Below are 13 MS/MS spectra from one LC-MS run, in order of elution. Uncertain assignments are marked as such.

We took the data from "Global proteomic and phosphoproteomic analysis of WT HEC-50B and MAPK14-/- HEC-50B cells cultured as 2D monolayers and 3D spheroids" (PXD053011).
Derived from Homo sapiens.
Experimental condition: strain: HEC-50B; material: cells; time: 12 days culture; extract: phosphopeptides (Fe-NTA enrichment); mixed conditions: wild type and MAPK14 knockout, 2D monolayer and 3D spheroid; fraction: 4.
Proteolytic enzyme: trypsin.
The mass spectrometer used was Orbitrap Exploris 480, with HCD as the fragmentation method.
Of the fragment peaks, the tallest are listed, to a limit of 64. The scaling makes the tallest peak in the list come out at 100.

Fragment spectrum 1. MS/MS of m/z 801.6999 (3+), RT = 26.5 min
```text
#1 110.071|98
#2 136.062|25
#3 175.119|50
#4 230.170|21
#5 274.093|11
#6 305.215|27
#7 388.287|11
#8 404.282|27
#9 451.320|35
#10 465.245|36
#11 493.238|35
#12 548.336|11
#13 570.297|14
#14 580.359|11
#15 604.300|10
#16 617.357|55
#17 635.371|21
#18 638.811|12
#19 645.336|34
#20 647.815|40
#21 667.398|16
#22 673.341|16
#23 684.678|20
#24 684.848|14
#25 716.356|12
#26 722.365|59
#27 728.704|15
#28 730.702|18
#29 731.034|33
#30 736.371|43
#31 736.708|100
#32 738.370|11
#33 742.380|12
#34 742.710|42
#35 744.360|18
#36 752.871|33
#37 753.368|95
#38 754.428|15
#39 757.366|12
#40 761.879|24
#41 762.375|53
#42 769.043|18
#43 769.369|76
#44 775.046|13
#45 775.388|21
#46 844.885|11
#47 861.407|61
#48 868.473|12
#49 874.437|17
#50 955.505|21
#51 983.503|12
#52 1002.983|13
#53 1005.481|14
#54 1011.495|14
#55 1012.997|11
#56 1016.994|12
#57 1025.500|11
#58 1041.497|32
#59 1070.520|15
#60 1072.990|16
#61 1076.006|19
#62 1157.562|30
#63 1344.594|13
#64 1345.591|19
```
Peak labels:
451.320: y1
580.359: y2
667.398: y3
754.428: y4
868.473: y5
955.505: y6
1070.520: y7
1157.562: y8
647.815: y9^2+
844.885: y12^2+
404.282: b1
548.336: b3
638.811: y9-H2O^2+
617.357: b4-H3PO4
874.437: b6-H3PO4
1011.495: b7-H3PO4
769.043: parent-H3PO4^3+
110.071: imm(H)
305.215: cleaved tag
Best candidate: (tmtpro)-VSGS(ph)PC(cam)HHSDSNSSEK(tmtpro) (98%)
Modifications: a TMTpro tag on the N-terminus, phosphorylation on S4, carbamidomethylation on C6 and a TMTpro tag on K16; Elemental formula: C82[13C]14H154N25[15N]4O38PS; Error: -1.7 ppm; Bond coverage: 12 of 15; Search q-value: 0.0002

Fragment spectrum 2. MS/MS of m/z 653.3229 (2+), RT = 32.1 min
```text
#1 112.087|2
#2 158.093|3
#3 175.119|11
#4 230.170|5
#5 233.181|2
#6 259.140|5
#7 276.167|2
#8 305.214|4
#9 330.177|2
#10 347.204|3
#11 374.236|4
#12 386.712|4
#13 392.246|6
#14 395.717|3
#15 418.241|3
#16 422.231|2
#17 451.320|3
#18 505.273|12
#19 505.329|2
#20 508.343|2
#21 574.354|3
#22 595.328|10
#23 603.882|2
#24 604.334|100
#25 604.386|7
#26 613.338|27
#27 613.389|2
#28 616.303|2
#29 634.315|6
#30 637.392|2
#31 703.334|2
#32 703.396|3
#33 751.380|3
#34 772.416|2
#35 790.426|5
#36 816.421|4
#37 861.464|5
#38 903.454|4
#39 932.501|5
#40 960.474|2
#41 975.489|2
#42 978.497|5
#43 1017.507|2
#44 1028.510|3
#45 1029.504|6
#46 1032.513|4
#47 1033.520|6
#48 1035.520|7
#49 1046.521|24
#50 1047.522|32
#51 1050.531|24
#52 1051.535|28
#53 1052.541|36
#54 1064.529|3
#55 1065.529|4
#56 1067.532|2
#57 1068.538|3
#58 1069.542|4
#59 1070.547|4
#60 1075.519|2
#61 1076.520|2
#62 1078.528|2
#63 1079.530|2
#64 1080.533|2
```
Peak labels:
175.119: y1
276.167: y2
347.204: y3
418.241: y4
505.273: y5
634.315: y6
392.246: b1
505.329: b2
158.093: y1-NH3
259.140: y2-NH3
330.177: y3-NH3
616.303: y6-H2O
703.334: y7-H3PO4
816.421: y8-H3PO4
574.354: b3-H3PO4
703.396: b4-H3PO4
790.426: b5-H3PO4
861.464: b6-H3PO4
932.501: b7-H3PO4
604.334: parent-H3PO4^2+
112.087: imm(R-NH3)
305.214: cleaved tag
Best candidate: (tmtpro)-SLS(ph)ESAATR (99%)
Modifications: a TMTpro tag on the N-terminus and phosphorylation on S3; Elemental formula: C44[13C]7H90N13[15N]2O22P; Error: +1.1 ppm; Bond coverage: 8 of 8

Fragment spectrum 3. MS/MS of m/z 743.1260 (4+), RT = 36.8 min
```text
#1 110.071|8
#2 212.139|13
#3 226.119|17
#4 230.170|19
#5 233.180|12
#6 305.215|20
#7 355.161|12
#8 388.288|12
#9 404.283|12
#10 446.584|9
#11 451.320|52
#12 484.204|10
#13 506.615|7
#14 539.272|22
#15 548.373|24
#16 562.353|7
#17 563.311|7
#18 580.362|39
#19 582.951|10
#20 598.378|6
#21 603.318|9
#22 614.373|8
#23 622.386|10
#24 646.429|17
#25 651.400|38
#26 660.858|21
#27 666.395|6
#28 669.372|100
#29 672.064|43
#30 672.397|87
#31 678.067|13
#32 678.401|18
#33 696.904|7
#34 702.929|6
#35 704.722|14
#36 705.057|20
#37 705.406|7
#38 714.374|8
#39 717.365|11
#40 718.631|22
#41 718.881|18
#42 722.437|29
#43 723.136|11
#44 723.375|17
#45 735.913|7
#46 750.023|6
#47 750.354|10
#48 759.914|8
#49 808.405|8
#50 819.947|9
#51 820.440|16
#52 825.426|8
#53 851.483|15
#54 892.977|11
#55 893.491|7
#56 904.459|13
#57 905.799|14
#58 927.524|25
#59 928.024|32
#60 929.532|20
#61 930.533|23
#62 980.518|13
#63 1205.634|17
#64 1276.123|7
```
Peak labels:
451.320: y1
580.362: y2
651.400: y3
722.437: y4
851.483: y5
980.518: y6
1205.634: y8
603.318: y8^2+
1276.123: y20^2+
563.311: b3
750.023: b17^3+
562.353: y2-H2O
705.406: y4-NH3
669.372: b10-H3PO4^2+
808.405: b12-H2O^2+
718.631: parent-H3PO4^4+
355.161: internal PQE
484.204: internal PQEE
305.215: cleaved tag
718.881: parent-H3PO4^4+ isotope
750.354: b17^3+ isotope
Best candidate: (tmtpro)-NSGPQGPRRT(ph)PTMPQEEAAEK(tmtpro) (95%)
Modifications: a TMTpro tag on the N-terminus, phosphorylation on T10 and a TMTpro tag on K21; Elemental formula: C109[13C]14H204N33[15N]4O43PS; Error: +0.9 ppm; Bond coverage: 9 of 20; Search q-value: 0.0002

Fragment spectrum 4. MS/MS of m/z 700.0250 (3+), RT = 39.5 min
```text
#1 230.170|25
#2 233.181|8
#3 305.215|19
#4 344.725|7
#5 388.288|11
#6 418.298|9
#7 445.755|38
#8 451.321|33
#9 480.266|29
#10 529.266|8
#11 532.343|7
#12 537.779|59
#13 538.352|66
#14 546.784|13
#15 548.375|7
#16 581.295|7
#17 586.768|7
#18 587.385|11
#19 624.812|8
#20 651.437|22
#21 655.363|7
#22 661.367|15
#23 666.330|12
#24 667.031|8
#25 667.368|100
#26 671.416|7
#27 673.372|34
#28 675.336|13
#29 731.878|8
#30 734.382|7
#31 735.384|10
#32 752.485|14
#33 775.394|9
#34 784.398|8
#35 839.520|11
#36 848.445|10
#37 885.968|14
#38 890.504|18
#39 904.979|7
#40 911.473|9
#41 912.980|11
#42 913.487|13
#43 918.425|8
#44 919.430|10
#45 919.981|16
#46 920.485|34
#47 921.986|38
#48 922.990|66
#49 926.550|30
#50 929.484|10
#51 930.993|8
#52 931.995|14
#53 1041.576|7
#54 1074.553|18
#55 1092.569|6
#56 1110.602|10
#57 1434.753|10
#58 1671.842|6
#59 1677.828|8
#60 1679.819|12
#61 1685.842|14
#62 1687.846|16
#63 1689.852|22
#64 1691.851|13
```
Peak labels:
451.321: y1
538.352: y2
651.437: y3
752.485: y4
839.520: y5
926.550: y6
1041.576: y7
418.298: b1
532.343: b2
344.725: b3^2+
890.504: b5
445.755: b5^2+
586.768: b7^2+
1110.602: y8-H3PO4
671.416: b3-NH3
480.266: b6-H3PO4^2+
1074.553: b7-H3PO4
537.779: b7-H3PO4^2+
581.295: b8-H3PO4^2+
624.812: b9-H3PO4^2+
675.336: b10-H3PO4^2+
731.878: b11-H3PO4^2+
775.394: b12-H3PO4^2+
667.368: parent-H3PO4^3+
305.215: cleaved tag
Best candidate: (tmtpro)-LNRSDS(ph)DSSTLSK(tmtpro) (99%)
Modifications: a TMTpro tag on the N-terminus, phosphorylation on S6 and a TMTpro tag on K13; Elemental formula: C71[13C]14H147N20[15N]4O34P; Error: -3.3 ppm; Bond coverage: 11 of 12; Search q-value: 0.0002

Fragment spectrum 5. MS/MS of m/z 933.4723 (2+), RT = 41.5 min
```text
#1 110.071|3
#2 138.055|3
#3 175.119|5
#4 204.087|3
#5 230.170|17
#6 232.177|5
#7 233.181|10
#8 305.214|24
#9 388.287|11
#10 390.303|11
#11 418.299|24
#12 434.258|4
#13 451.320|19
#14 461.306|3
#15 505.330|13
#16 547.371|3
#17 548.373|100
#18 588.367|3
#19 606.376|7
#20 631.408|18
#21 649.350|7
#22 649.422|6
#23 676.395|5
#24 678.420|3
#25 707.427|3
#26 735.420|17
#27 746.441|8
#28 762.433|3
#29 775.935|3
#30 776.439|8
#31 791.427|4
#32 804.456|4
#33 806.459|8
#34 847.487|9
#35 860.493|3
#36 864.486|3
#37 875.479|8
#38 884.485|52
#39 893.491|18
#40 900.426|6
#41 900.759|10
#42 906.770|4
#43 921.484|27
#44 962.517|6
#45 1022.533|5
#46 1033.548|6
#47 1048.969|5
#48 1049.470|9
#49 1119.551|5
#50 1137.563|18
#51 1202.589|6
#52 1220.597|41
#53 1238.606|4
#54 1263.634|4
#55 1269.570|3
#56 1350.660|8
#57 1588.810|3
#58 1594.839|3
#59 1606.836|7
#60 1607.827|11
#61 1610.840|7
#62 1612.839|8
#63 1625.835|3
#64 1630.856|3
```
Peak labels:
451.320: y1
548.373: y2
418.299: b1
505.330: b2
606.376: b3
735.420: b4
806.459: b5
921.484: b6
1022.533: b7
1137.563: b8
631.408: y3-H3PO4
746.441: y4-H3PO4
847.487: y5-H3PO4
962.517: y6-H3PO4
1033.548: y7-H3PO4
1263.634: y9-H3PO4
1350.660: y10-H3PO4
588.367: b3-H2O
1119.551: b8-H2O
1220.597: b9-H3PO4
390.303: a1
707.427: a4
893.491: a6
884.485: parent-H3PO4^2+
305.214: cleaved tag
Best candidate: (tmtpro)-LSTEADTDT(ph)PK(tmtpro) (99%)
Modifications: a TMTpro tag on the N-terminus, phosphorylation on T9 and a TMTpro tag on K11; Elemental formula: C64[13C]14H131N14[15N]4O31P; Error: -0.9 ppm; Bond coverage: 10 of 10; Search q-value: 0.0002

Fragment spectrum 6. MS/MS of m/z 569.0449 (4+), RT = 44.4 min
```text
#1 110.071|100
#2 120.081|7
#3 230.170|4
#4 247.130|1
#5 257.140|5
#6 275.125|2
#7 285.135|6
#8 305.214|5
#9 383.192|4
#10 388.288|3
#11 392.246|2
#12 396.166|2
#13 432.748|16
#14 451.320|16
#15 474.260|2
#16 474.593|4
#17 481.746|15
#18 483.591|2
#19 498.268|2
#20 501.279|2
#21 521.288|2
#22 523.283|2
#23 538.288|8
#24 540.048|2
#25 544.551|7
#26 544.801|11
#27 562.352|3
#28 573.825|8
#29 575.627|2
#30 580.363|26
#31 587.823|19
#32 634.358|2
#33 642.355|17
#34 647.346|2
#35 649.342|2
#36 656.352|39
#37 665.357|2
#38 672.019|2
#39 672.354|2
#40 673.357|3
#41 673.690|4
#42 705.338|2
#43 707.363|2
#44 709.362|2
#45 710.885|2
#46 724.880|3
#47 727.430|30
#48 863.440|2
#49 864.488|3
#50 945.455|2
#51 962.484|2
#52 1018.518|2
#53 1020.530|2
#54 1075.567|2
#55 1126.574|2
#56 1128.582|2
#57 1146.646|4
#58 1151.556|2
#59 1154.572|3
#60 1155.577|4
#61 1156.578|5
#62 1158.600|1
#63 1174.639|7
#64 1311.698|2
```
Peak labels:
451.320: y1
580.363: y2
727.430: y3
864.488: y4
432.748: y4^2+
501.279: y5^2+
392.246: b1
521.288: b2
705.338: b9^2+
562.352: y2-H2O
962.484: b6-H3PO4
481.746: b6-H3PO4^2+
1075.567: b7-H3PO4
538.288: b7-H3PO4^2+
1174.639: b8-H3PO4
587.823: b8-H3PO4^2+
1311.698: b9-H3PO4
656.352: b9-H3PO4^2+
724.880: b10-H3PO4^2+
544.551: parent-H3PO4^4+
247.130: internal HH-CO
257.140: internal HF-CO
275.125: internal HH
285.135: internal HF
110.071: imm(H)
120.081: imm(F)
305.214: cleaved tag
544.801: parent-H3PO4^4+ isotope
Best candidate: (tmtpro)-SES(ph)RTDLVHHFEK(tmtpro) (60%); or (tmtpro)-SESRT(ph)DLVHHFEK(tmtpro) (40%)

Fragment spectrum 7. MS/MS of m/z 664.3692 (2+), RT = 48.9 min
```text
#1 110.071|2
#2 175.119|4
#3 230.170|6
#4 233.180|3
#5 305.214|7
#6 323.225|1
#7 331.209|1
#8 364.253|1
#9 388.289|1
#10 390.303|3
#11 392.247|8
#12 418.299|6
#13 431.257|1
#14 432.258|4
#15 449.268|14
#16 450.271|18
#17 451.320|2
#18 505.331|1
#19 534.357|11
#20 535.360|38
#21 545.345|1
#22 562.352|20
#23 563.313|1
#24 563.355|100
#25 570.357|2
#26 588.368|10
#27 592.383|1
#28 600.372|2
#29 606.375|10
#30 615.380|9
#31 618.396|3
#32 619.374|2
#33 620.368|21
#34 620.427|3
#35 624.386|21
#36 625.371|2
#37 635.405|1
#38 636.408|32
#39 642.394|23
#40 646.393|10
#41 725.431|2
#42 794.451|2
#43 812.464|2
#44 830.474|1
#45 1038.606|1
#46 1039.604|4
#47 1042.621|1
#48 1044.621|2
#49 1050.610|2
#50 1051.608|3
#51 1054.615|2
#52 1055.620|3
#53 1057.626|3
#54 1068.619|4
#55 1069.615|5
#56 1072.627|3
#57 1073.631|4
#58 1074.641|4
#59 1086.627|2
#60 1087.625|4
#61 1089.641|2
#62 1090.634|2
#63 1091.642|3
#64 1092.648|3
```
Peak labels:
175.119: y1
331.209: y3
432.258: y4
545.345: y5
642.394: y6
418.299: b1
505.331: b2
624.386: y6-H2O
625.371: y6-NH3
725.431: y7-H3PO4
812.464: y8-H3PO4
588.368: b3-H3PO4
390.303: a1
615.380: parent-H3PO4^2+
305.214: cleaved tag
Best candidate: (tmtpro)-IST(ph)PLTGVR (99%)
Modifications: a TMTpro tag on the N-terminus and phosphorylation on T3; Elemental formula: C49[13C]7H100N13[15N]2O19P; Error: +0.4 ppm; Bond coverage: 7 of 8; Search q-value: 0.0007

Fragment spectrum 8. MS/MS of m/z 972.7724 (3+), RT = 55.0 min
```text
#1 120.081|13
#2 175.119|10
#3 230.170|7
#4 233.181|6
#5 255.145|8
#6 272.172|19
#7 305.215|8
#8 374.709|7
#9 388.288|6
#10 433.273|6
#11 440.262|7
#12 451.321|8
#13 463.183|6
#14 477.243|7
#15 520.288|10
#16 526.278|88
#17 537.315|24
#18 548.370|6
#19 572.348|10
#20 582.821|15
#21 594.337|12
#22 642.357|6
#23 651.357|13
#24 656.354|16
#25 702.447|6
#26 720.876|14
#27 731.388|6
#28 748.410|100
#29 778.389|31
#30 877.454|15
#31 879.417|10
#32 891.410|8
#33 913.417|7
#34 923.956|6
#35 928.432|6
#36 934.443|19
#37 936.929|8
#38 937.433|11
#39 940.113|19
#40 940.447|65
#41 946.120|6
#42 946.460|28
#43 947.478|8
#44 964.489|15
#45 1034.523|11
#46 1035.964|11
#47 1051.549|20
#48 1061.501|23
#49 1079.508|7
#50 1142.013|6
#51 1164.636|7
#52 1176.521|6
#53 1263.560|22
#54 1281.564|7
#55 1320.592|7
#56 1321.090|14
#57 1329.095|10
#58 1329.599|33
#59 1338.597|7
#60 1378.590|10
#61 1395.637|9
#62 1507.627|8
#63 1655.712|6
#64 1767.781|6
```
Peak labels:
175.119: y1
272.172: y2
440.262: y4
537.315: y5
594.337: y6
651.357: y7
748.410: y8
374.709: y8^2+
877.454: y9
433.273: b1
1051.549: b6
526.278: b6^2+
1164.636: b7
582.821: b7^2+
656.354: b8^2+
720.876: b9^2+
778.389: b10^2+
879.417: b12^2+
936.929: b13^2+
255.145: y2-NH3
520.288: y5-NH3
731.388: y8-NH3
1061.501: y11-H3PO4
1176.521: y12-H3PO4
1263.560: y13-H3PO4
1378.590: y14-H3PO4
1507.627: y15-H3PO4
1767.781: y17-H3PO4
572.348: b2-NH3
1034.523: b6-NH3
1035.964: b15-H3PO4^2+
940.113: parent-H3PO4^3+
463.183: internal PSYD
477.243: internal PGGPPA
120.081: imm(F)
305.215: cleaved tag
937.433: b13^2+ isotope
Best candidate: (tmtpro)-QRPSYDIFEDSDDS(ph)EPGGPPAPR (98%)
Modifications: a TMTpro tag on the N-terminus and phosphorylation on S14; Elemental formula: C116[13C]7H184N31[15N]2O47P; Error: +0.6 ppm; Bond coverage: 16 of 22; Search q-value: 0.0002

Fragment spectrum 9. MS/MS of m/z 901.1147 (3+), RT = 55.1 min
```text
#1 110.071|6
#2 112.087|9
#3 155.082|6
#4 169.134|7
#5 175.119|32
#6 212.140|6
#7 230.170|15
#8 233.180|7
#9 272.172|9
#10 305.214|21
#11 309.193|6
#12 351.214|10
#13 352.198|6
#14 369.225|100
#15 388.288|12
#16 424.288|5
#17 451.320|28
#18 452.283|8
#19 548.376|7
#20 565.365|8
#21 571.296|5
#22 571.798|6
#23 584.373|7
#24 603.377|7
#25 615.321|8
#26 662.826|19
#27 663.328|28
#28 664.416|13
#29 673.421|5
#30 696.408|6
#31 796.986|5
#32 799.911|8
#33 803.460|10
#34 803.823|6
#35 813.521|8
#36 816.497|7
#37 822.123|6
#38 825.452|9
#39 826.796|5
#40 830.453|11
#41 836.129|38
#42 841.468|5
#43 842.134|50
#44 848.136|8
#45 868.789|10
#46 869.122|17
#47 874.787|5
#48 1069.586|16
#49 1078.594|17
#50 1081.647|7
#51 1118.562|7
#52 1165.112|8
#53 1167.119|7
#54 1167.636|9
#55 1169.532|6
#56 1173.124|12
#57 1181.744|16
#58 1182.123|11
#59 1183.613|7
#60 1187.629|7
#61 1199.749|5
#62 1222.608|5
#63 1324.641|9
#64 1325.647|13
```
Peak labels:
175.119: y1
272.172: y2
369.225: y3
452.283: b1
565.365: b2
696.408: b3
825.452: b4
571.296: b6^2+
351.214: y3-H2O
352.198: y3-NH3
1181.744: y8-H3PO4
1324.641: b8-H3PO4
662.826: b8-H3PO4^2+
424.288: a1
112.087: imm(R-NH3)
305.214: cleaved tag
571.798: b6^2+ isotope
663.328: b8-H3PO4^2+ isotope
1325.647: b8-H3PO4 isotope
Best candidate: (tmtpro)-FLMEC(cam)RNS(ph)PVTK(tmtpro)T(ph)PPR (85%); or (tmtpro)-FLMEC(cam)RNS(ph)PVT(ph)K(tmtpro)TPPR (10%)
Modifications: a TMTpro tag on the N-terminus, carbamidomethylation on C5, phosphorylation on S8, a TMTpro tag on K12 and phosphorylation on T13; Elemental formula: C99[13C]14H189N27[15N]4O36P2S2; Error: +1.6 ppm; Bond coverage: 8 of 15

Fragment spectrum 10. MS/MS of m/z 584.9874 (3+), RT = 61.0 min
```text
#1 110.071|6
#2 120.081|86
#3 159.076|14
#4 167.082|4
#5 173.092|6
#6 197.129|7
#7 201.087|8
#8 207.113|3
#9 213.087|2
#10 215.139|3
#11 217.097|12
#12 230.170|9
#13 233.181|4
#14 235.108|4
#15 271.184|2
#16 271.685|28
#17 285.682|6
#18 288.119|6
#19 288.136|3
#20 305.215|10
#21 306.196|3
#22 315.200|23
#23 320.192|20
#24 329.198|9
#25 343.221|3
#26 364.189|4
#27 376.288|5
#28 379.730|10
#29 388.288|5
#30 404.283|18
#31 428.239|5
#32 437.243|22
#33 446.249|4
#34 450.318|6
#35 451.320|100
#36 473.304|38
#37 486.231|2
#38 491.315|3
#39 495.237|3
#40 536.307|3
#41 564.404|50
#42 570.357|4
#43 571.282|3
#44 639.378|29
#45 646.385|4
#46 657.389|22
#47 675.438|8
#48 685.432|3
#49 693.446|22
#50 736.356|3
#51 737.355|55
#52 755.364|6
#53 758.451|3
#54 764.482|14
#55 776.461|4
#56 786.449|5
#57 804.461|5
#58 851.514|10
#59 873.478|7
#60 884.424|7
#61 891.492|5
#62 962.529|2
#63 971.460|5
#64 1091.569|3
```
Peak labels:
451.320: y1
564.404: y2
693.446: y3
764.482: y4
851.514: y5
404.283: b1
571.282: b2
755.364: b4
675.438: y3-H2O
473.304: b2-H3PO4
570.357: b3-H3PO4
657.389: b4-H3PO4
737.355: b4-H2O
804.461: b5-H3PO4
884.424: b5-H2O
891.492: b6-H3PO4
971.460: b6-H2O
962.529: b7-H3PO4
1091.569: b8-H3PO4
376.288: a1
159.076: internal SA
173.092: internal AE-CO
201.087: internal AE
207.113: internal SF-CO
217.097: internal SF-H2O
235.108: internal SF
288.119: internal SAE
120.081: imm(F)
305.215: cleaved tag
Best candidate: (tmtpro)-VS(ph)PSFSAELK(tmtpro) (99%)
Modifications: a TMTpro tag on the N-terminus, phosphorylation on S2 and a TMTpro tag on K10; Elemental formula: C64[13C]14H128N13[15N]4O25P; Error: +2.7 ppm; Bond coverage: 8 of 9

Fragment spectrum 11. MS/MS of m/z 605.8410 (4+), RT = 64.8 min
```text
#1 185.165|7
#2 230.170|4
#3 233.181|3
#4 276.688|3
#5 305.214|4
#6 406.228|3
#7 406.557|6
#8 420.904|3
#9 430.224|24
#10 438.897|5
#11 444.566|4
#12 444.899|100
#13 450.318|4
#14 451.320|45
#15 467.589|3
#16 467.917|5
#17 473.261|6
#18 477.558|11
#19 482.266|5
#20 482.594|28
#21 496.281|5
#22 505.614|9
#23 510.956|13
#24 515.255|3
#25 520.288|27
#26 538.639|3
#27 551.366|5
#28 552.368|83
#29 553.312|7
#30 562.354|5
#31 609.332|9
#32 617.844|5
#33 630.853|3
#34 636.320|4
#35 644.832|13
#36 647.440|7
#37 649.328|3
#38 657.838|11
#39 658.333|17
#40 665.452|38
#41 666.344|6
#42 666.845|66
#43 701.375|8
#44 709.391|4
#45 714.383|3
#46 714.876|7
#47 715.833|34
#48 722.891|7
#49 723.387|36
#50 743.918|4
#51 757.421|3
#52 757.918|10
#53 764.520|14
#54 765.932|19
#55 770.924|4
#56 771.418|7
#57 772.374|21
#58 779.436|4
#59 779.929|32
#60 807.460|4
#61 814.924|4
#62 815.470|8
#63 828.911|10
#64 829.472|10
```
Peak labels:
451.320: y1
552.368: y2
276.688: y2^2+
665.452: y3
764.520: y4
715.833: b9^2+
477.558: b9^3+
772.374: b10^2+
515.255: b10^3+
828.911: b11^2+
647.440: y3-H2O
609.332: b8-H3PO4^2+
666.845: b9-H3PO4^2+
723.387: b10-H3PO4^2+
779.929: b11-H3PO4^2+
305.214: cleaved tag
Best candidate: (tmtpro)-S(ph)TSRDRLDDIIVLTK(tmtpro) (50%); or (tmtpro)-STS(ph)RDRLDDIIVLTK(tmtpro) (25%); or (tmtpro)-ST(ph)SRDRLDDIIVLTK(tmtpro) (20%)

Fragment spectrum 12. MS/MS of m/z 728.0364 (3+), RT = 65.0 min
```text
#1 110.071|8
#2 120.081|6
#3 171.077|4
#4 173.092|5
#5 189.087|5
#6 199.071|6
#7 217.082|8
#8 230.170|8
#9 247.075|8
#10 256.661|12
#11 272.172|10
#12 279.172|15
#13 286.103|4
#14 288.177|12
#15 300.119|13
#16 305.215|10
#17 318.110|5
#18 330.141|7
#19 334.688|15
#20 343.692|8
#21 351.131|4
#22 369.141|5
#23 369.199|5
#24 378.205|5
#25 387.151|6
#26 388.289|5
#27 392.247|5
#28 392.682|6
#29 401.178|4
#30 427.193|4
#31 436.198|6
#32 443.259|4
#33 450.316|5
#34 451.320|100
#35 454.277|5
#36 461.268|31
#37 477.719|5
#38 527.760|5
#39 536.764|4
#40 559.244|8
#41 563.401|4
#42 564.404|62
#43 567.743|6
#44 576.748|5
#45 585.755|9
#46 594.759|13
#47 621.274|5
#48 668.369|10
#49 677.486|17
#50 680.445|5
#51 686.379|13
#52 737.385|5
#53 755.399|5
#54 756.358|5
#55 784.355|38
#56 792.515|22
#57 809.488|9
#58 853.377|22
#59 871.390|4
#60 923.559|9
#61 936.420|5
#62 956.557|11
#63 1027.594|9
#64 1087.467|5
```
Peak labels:
451.320: y1
564.404: y2
677.486: y3
792.515: y4
923.559: y5
392.247: b1
559.244: b2
784.355: b4
871.390: b5
1087.467: b7
755.399: y11-NH3^2+
461.268: b2-H3PO4
686.379: b4-H3PO4
853.377: b5-H2O
756.358: a4
171.077: internal ST-H2O
173.092: internal TA
189.087: internal ST
199.071: internal TD-H2O
217.082: internal TD
247.075: internal MD
318.110: internal AMD
305.215: cleaved tag
Best candidate: (tmtpro)-SS(ph)PQSTDTAMDLLK(tmtpro) (98%)
Modifications: a TMTpro tag on the N-terminus, phosphorylation on S2 and a TMTpro tag on K14; Elemental formula: C77[13C]14H155N18[15N]4O34PS; Error: -0.5 ppm; Bond coverage: 10 of 13; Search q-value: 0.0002

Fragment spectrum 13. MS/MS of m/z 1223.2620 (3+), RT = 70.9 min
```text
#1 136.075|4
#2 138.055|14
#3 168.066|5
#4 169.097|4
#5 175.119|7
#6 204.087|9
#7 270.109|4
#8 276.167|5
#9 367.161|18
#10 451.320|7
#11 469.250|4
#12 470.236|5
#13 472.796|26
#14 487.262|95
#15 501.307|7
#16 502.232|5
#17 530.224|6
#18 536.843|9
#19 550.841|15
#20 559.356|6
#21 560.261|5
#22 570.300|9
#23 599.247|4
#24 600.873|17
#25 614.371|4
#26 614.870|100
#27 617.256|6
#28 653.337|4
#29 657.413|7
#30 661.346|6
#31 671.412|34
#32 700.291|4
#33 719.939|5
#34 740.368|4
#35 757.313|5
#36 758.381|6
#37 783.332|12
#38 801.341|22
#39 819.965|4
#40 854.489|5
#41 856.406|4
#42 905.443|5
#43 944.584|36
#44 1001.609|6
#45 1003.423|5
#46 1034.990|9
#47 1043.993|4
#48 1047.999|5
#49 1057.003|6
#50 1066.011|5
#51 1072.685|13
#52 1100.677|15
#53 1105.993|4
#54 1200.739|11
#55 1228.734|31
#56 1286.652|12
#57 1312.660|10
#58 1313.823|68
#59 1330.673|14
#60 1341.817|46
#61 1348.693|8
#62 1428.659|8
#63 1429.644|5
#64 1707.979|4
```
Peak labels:
175.119: y1
276.167: y2
487.262: y5
1003.423: y9
1428.659: y14
944.584: b6
472.796: b6^2+
1001.609: b7
501.307: b7^2+
1100.677: b8
550.841: b8^2+
1228.734: b9
614.870: b9^2+
1341.817: b10
671.412: b10^2+
719.939: b11^2+
1707.979: b14
854.489: b14^2+
469.250: y5-H2O
470.236: y5-NH3
570.300: y6-H3PO4
758.381: y8-H3PO4
905.443: y9-H3PO4
1330.673: y14-H3PO4
1072.685: a8
1200.739: a9
1313.823: a10
270.109: internal PGD
367.161: internal PPGD
530.224: internal PPGDY
617.256: internal PPGDYS
136.075: imm(Y)
Best candidate: (tmtpro)-RVVLGDGVQLPPGDYSTT(ph)PGGTLFSTT(ph)PGGTR (55%); or (tmtpro)-RVVLGDGVQLPPGDYS(ph)TTPGGTLFSTT(ph)PGGTR (15%); or (tmtpro)-RVVLGDGVQLPPGDYST(ph)TPGGTLFSTT(ph)PGGTR (10%); or (tmtpro)-RVVLGDGVQLPPGDY(ph)STTPGGTLFSTT(ph)PGGTR (5%)